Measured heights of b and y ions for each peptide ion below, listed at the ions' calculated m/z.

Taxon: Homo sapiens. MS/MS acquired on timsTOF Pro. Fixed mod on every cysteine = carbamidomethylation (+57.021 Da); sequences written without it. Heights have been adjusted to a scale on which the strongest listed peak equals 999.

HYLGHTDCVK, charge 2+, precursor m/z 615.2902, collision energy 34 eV
301.1295	626 b2
406.2119	760 y3
414.2136	999 b3
471.2350	924 b4
521.2388	552 y4
608.2939	597 b5
622.2865	760 y5
816.3669	790 y7
824.3686	581 b7
929.4509	403 y8
1083.4677	298 b9
1092.5143	239 y9

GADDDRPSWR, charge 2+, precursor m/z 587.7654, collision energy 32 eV
361.1983	302 y2
448.2303	421 y3
474.1467	276 b5
545.2831	999 y4
630.2478	513 b6
814.3326	631 b8
1000.4119	855 b9

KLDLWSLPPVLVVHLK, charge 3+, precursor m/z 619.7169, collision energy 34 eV
260.1969	270 y2
328.6920	252 b5(2+)
357.2133	245 b3
397.2558	774 y3
428.7500	239 b7(2+)
452.8026	121 y8(2+)
470.2973	180 b4
477.2764	214 b8(2+)
496.3242	325 y4
501.3289	754 y9(2+)
525.8027	169 b9(2+)
575.3370	35 b10(2+)
595.3926	218 y5
601.3870	124 y11(2+)
656.3766	156 b5
681.4132	76 b12(2+)
708.4767	999 y6
743.4086	591 b6
807.5451	446 y7
856.4927	601 b7
904.5978	719 y8
953.5455	41 b8
1001.6506	194 y9
1149.6666	97 b10

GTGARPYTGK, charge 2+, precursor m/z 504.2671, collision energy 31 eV
204.1343	360 y2
305.1819	120 y3
443.2361	619 b5
540.2889	220 b6
565.2980	529 y5
703.3522	839 b7
721.3992	370 y6
792.4363	999 y7
804.3999	260 b8
849.4577	509 y8
861.4213	739 b9

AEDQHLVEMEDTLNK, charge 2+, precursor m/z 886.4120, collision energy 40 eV
374.2398	896 y3
444.1725	838 b4
475.2875	676 y4
581.2314	309 b5
590.3144	720 y5
694.3155	676 b6
719.3570	999 y6
793.3839	867 b7
850.3975	426 y7
922.4265	309 b8
979.4401	411 y8
1053.4669	353 b9
1078.5085	793 y9